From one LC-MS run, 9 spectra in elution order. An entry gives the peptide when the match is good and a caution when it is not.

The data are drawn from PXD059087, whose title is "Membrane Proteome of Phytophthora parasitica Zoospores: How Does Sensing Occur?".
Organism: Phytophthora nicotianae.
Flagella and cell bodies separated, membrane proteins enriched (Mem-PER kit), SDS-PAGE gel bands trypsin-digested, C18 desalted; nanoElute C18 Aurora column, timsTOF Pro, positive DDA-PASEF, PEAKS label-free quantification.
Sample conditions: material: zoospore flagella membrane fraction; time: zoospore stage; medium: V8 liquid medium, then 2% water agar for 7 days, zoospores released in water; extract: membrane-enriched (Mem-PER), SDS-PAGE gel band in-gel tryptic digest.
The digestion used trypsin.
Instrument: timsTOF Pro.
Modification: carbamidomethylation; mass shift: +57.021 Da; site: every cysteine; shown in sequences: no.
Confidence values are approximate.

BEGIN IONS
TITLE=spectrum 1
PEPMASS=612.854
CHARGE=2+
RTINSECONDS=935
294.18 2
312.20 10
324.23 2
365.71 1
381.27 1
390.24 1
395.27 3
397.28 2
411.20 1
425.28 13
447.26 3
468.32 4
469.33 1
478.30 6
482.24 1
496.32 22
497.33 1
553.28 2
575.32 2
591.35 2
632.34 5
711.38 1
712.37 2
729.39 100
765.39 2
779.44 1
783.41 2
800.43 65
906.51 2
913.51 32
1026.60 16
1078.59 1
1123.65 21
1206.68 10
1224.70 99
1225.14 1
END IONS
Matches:
1. TPLLAPGQGAATK, 0.99
What each peak is:
mz,ion
729.39,y8
1224.70,prec
800.43,y9
913.51,y10
496.32,b5
1123.65,y12
1026.60,y11
425.28,b4
312.20,b3
478.30,b5-H2O
632.34,y7
468.32,a5
395.27,internal-PLLA
447.26,y5
906.51,b10
712.37,y8-NH3
397.28,a4
575.32,y6
324.23,internal-PLL
294.18,b3-H2O
711.38,y8-H2O
1078.59,b12
482.24,internal-PGQGAA
411.20,internal-PGQGA

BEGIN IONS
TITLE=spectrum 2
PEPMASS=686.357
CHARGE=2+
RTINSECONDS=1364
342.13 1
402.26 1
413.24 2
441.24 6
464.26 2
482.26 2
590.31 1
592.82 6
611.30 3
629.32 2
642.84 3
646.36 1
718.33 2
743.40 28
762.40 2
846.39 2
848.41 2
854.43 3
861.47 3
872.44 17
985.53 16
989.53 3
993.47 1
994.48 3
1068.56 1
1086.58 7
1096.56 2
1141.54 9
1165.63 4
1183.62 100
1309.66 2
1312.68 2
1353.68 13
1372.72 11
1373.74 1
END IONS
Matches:
1. STPTLEPDELAAK, 0.99
What each peak is:
mz,ion
1183.62,y11
743.40,y7
872.44,y8
985.53,y9
1086.58,y10
441.24,internal-PTLE
854.43,y8-H2O
642.84,y12^2
413.24,internal-TPTL
629.32,b6
482.26,b5-H2O
1068.56,y10-H2O
342.13,internal-EPD

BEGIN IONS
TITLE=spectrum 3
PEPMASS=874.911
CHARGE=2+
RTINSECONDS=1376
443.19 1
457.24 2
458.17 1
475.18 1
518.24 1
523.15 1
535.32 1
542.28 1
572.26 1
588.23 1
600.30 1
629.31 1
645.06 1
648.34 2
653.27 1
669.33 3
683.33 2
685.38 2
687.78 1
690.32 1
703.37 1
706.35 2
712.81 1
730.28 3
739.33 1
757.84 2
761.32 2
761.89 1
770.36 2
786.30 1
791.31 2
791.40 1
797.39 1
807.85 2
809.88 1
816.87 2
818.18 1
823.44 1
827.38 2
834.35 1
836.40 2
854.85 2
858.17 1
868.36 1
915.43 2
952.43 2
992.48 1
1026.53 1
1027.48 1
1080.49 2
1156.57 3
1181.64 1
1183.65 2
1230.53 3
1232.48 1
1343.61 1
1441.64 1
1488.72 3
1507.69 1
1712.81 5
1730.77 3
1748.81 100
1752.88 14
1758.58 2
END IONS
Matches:
1. KNYIEDTTDPDFYK, 0.90
What each peak is:
mz,ion
1748.81,prec
669.33,y5
1230.53,y10
1080.49,b9
457.24,y3
648.34,b5
1343.61,y11
868.36,y7-NH3
572.26,y4

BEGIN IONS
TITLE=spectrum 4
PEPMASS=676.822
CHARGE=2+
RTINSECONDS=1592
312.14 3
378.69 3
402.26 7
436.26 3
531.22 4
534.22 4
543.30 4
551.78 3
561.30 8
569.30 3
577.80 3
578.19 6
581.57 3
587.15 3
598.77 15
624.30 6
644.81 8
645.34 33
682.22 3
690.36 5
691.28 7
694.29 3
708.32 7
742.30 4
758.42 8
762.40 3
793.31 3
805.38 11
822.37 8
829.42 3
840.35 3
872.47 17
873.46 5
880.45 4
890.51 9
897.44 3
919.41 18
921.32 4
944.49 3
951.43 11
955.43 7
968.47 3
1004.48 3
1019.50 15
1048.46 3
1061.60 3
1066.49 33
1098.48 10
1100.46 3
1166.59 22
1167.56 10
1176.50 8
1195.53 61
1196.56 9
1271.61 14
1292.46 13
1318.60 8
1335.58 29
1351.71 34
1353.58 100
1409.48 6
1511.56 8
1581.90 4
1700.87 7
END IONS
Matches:
1. DAFM(ox)NLDQNIR, 0.90
What each peak is:
mz,ion
645.34,y5
872.47,y7
1019.50,y8
758.42,y6
708.32,b6
691.28,b6-NH3
578.19,b5-NH3

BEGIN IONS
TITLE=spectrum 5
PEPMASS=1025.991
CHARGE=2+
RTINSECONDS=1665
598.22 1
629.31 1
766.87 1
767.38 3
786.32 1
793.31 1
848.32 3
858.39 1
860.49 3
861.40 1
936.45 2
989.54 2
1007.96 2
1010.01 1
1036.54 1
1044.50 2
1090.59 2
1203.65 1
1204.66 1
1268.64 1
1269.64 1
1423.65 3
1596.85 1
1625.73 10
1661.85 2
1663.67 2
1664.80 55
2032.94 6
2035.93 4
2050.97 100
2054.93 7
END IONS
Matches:
1. YSSEAM(ox)YLTENSGQTLIK, 0.60
What each peak is:
mz,ion
2050.97,prec
860.49,y8
848.32,b7
989.54,y9
1090.59,y10
1204.66,y11 isotope
1203.65,y11

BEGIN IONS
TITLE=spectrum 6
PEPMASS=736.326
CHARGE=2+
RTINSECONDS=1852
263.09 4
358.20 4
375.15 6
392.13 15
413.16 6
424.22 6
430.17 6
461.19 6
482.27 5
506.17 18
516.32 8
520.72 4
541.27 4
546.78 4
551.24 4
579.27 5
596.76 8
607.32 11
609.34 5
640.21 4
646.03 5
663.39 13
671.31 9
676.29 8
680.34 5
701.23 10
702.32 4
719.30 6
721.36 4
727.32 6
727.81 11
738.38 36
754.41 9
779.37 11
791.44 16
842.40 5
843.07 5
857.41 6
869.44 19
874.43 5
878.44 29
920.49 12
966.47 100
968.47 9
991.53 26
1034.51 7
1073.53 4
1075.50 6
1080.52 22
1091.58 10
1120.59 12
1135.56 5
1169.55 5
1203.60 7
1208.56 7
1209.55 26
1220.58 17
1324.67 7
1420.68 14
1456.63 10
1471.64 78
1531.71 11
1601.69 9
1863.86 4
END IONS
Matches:
1. MMENPDFFEGVR, 0.90
What each peak is:
mz,ion
966.47,y8
1471.64,prec
1209.55,y10
1080.52,y9
506.17,b4
392.13,b3
727.81,prec-NH3^2
607.32,y5
701.23,b6-NH3
727.32,prec-H2O^2
263.09,b2

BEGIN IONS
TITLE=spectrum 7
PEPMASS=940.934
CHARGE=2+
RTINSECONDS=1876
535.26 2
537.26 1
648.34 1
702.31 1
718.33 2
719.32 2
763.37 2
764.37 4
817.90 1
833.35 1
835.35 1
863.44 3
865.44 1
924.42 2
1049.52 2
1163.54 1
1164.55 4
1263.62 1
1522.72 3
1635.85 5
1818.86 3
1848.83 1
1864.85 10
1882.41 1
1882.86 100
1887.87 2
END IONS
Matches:
1. CSIGSNVDWVDLSGPM(ox)K, 0.90
What each peak is:
mz,ion
535.26,y5
763.37,y7
718.33,b7
648.34,y6
1163.54,y10
833.35,b8

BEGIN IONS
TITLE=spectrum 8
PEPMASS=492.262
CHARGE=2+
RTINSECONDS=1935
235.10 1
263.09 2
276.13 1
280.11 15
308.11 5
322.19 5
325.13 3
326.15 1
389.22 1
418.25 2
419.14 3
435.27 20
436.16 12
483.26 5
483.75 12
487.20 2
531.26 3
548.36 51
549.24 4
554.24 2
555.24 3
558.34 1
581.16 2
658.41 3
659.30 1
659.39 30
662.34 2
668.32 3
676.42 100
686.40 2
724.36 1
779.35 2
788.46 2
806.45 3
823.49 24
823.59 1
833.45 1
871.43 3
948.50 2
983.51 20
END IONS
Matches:
1. CFQLLFR, 0.99
What each peak is:
mz,ion
676.42,y5
548.36,y4
659.39,y5-NH3
823.49,y6
983.51,prec
435.27,y3
280.11,a2
436.16,b3
483.75,prec-NH3^2
483.26,prec-H2O^2
308.11,b2
322.19,y2
419.14,b3-NH3
418.25,y3-NH3
389.22,internal-FQL
276.13,internal-FQ

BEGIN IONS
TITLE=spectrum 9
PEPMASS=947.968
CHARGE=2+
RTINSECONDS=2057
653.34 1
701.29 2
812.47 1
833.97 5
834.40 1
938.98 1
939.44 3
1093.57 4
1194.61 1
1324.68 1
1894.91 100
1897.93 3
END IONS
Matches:
1. DLLDDETSGHYEFLLK, 0.60
What each peak is:
mz,ion
1894.91,prec
1093.57,y9
939.44,prec-NH3^2
701.29,b6
1194.61,y10
812.47,y6
653.34,y11-H2O^2